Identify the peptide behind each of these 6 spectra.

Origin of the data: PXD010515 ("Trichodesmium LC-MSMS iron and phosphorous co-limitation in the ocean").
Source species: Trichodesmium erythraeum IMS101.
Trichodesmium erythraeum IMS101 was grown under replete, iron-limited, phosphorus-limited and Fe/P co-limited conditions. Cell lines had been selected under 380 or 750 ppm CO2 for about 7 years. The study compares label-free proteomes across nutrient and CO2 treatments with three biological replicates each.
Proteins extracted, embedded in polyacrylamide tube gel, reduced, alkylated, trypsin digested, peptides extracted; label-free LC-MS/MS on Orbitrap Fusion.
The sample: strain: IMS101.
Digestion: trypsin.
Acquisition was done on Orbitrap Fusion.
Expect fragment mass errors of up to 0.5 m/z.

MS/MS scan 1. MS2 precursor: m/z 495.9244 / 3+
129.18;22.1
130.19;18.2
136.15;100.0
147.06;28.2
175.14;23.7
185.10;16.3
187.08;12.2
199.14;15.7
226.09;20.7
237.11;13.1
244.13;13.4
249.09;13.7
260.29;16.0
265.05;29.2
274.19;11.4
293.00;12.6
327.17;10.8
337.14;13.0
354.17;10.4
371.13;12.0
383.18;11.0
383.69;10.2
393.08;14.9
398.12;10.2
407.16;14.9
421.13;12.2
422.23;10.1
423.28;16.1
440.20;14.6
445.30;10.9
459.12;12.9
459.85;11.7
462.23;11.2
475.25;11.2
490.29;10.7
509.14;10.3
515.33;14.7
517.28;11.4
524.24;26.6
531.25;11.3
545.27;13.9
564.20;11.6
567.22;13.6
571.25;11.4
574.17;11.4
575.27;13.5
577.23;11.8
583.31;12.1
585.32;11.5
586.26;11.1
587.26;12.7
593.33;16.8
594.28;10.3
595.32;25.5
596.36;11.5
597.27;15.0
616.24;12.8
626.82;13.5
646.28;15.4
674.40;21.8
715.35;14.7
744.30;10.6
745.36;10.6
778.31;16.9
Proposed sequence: YENKQDLATYIK (99%)
Monoisotopic mass: 1484.7511 Da
Matched intensity: 28%
Order taken from the database: Y1-E2, K4-D6, Y10-I11
What each peak is:
136.15	Y immonium
147.06	y1
293.00	b2
407.16	b3
423.28	y3
524.24	y4
595.32	y5
596.36	y5 13C
597.27	y10^2
646.28	b5-NH3
778.31	b6

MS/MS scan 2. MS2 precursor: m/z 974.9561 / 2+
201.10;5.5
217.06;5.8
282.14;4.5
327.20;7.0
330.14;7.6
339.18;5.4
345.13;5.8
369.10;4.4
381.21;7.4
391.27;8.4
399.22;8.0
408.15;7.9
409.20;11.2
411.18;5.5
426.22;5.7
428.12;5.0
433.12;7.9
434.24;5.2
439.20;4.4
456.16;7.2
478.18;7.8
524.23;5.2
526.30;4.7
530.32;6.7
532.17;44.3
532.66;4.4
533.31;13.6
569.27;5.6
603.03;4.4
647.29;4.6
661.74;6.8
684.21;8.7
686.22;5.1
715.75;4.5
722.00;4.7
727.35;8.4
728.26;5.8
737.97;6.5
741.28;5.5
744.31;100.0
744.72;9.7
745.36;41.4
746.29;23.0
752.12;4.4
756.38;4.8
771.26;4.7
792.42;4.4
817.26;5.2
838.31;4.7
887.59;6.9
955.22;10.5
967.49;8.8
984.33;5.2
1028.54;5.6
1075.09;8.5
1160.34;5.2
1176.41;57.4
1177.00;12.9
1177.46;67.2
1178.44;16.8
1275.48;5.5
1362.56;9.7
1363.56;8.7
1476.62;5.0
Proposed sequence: GSLSELSVPYGDPDGNWR (90%)
Monoisotopic mass: 1947.8963 Da
Matched intensity: 37%
Order taken from the database: G1-S4, E5-L6, P9-D12, G15-R18
What each peak is:
327.20	b4-H2O
345.13	b4
456.16	b5-H2O
532.17	y4
569.27	b6-H2O
647.29	y5
727.35	y6-NH3
744.31	y6
1176.41	y10
1275.48	y11
1362.56	y12
1363.56	y12 13C

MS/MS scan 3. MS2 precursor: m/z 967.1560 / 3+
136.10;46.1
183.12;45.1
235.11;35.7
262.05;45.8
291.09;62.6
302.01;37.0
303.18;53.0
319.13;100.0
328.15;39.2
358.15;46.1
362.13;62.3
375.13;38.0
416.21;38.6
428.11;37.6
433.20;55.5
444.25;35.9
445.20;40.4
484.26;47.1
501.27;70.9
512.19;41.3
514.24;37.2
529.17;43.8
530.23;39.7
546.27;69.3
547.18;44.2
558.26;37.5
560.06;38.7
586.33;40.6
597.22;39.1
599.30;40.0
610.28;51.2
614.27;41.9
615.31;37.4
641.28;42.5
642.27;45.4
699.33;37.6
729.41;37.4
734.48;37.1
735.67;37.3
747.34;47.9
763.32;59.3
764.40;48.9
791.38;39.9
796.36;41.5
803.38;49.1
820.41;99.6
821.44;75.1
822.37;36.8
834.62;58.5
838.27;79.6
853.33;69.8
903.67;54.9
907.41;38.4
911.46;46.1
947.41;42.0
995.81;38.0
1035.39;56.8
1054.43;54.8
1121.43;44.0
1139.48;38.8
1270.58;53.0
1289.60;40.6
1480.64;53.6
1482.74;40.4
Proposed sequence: NGFNLLSKPM(+15.99)LSTPLSESFGSSNIASGK (99%)
Monoisotopic mass: 2898.4433 Da
Matched intensity: 26%
Order taken from the database: N1-F3, S7-S12, P14-L15, S16-E17, S18-F19, S21-I24, S26-K28
What each peak is:
291.09	y3
319.13	b3
362.13	y4
433.20	b4
546.27	b5
641.28	b6-H2O
763.32	y8
791.38	y16^2
820.41	y9
1054.43	y11
1121.43	y22^2
1270.58	y13
1480.64	y15

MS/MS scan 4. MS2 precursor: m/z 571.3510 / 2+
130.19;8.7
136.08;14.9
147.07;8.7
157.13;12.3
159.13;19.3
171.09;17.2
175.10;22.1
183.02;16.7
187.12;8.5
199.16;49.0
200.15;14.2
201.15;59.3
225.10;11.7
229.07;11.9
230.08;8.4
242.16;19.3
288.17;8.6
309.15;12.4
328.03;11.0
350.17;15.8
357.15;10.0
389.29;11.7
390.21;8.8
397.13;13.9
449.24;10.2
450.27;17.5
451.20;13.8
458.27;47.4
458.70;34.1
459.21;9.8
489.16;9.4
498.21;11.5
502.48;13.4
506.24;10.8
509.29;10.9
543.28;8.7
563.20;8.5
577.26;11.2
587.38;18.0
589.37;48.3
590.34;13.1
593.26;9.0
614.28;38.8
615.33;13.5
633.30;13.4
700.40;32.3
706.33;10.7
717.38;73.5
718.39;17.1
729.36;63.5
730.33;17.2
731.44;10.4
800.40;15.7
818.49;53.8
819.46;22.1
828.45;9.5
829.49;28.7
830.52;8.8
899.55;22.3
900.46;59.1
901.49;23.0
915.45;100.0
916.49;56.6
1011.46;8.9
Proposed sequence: LLPTQSLTLR (99%)
Monoisotopic mass: 1140.6867 Da
Matched intensity: 41%
Order taken from the database: S6-L7
What each peak is:
157.13	y1-H2O
175.10	y1
199.16	a2
288.17	y2
389.29	y3
458.27	y8^2
589.37	y5
590.34	y5 13C
700.40	y6-NH3
717.38	y6
718.39	y6 13C
818.49	y7
819.46	y7 13C
915.45	y8
916.49	y8 13C

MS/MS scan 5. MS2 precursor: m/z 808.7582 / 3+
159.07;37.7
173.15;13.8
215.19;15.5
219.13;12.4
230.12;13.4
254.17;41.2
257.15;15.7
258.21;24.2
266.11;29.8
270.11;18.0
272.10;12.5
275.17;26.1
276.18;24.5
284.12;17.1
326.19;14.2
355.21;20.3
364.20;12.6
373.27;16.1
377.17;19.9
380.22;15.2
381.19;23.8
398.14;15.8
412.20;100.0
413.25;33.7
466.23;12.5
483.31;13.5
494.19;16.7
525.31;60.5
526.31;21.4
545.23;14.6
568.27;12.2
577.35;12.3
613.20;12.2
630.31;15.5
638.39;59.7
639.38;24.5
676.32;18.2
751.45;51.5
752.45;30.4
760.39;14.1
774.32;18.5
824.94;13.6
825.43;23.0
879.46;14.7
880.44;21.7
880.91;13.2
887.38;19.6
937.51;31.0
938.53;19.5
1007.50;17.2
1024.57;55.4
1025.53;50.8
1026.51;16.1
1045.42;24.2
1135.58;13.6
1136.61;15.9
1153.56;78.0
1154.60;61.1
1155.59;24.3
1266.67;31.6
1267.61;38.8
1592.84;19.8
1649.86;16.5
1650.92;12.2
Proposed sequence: ASLTGAM(+15.99)QGPDLIESWLLLHQK (99%)
Monoisotopic mass: 2423.2519 Da
Matched intensity: 60%
Order taken from the database: A1-L3, G5-Q8, G9-D11, Q21-K22
What each peak is:
254.17	b3-H2O
257.15	y2-H2O
258.21	y2-NH3
272.10	b3
275.17	y2
355.21	b4-H2O
373.27	b4
412.20	y3
413.25	y3 13C
483.31	b6-H2O
525.31	y4
526.31	y4 13C
577.35	y9^2
630.31	b7-H2O
638.39	y5
639.38	y5 13C
751.45	y6
752.45	y6 13C
825.43	y14^2
880.44	y15-NH3^2 or y15-H2O^2
937.51	y7
938.53	y7 13C
1007.50	y8-NH3 or b19^2
1024.57	y8
1045.42	b11
1135.58	y9-H2O
1136.61	y9-NH3
1153.56	y9
1154.60	y9 13C
1266.67	y10

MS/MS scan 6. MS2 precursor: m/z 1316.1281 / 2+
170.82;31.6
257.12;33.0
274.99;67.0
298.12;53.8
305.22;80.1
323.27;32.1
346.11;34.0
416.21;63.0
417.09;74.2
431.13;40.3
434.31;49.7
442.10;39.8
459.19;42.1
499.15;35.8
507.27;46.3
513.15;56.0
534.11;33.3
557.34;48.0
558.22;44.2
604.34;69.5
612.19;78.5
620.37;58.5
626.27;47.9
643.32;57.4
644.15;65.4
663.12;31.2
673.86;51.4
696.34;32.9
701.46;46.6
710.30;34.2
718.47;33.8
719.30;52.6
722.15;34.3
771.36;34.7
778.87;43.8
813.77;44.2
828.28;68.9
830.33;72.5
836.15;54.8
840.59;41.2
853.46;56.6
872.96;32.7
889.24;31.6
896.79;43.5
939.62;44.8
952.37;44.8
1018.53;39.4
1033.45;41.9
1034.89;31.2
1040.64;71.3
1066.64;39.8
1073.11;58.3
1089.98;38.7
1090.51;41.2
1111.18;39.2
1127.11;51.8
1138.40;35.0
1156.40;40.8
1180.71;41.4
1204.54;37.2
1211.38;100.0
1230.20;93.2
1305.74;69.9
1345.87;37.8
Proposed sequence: AILC(+57.02)NAGQANAATGDLGWQDAVESAK (90%)
Monoisotopic mass: 2630.2395 Da
Matched intensity: 18%
Order taken from the database: A1-L3, C4-A6, G7-Q8, A9-L16, W18-Q19, A21-V22, S24-K26
What each peak is:
298.12	b3
305.22	y3
434.31	y4
604.34	y6
626.27	b6-NH3
643.32	b6
719.30	y7
828.28	b8
1033.45	y9
1090.51	y10